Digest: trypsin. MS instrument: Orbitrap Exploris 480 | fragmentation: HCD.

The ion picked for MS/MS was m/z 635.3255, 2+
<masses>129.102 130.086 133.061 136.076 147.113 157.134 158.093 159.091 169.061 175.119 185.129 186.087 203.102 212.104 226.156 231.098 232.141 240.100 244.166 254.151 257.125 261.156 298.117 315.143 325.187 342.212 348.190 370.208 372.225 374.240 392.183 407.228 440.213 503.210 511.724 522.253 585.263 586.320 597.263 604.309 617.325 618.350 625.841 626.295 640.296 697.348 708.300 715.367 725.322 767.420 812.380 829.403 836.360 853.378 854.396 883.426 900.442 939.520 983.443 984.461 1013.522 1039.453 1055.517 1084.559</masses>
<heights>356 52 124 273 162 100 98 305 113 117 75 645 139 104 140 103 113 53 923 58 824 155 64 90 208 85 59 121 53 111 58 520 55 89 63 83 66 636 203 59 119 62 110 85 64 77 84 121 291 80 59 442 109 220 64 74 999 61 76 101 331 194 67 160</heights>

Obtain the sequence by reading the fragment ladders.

Precursor m/z 635.3255, charge 2+, neutral mass 1268.636 Da.

Series: y; read from: C-terminus; start: water plus a proton (19.018):
y1 147.113: +128.095 = K
y2 261.156: +114.043 = N
y3 374.240: +113.084 = L/I
y5 586.320: +212.080 = possibly D + P
y6 715.367: +129.047 = E
y7 829.403: +114.036 = N
y8 900.442: +71.039 = A
y9 1013.522: +113.080 = L/I
y10 1084.559: +71.037 = A
From the final y ion to the whole peptide (MH+): 185.08 = possibly A + N, or G + Q

From the N-terminus, the b series, with one proton (1.007) as its origin:
b2 186.087: +185.080 = possibly A + N, or G + Q
b3 257.125: +71.038 = A
b4 370.208: +113.083 = L/I

The steps fix [gap 185.080]ALANE[gap 212.080]LNK, where a mass stands for residues that they leave open. Read L as L or I.

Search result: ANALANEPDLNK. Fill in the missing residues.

185.080 Da is AN, whose residues add up to 185.080.
212.080 Da is PD, whose residues add up to 212.080.
The peptide's calculated mass is 1268.636 Da.

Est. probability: 0.99
Fragment matches: 147.113 y1; 261.156 y2; 374.240 y3; 586.320 y5; 715.367 y6; 829.403 y7; 900.442 y8; 1013.522 y9; 1084.559 y10; 186.087 b2; 257.125 b3; 370.208 b4; 129.102 y1-H2O; 130.086 y1-NH3; 697.348 y6-H2O; 812.380 y7-NH3; 169.061 b2-NH3; 240.100 b3-NH3; 158.093 a2; 342.212 a4; 157.134 internal AL-CO; 185.129 internal AL; 440.213 internal PDLN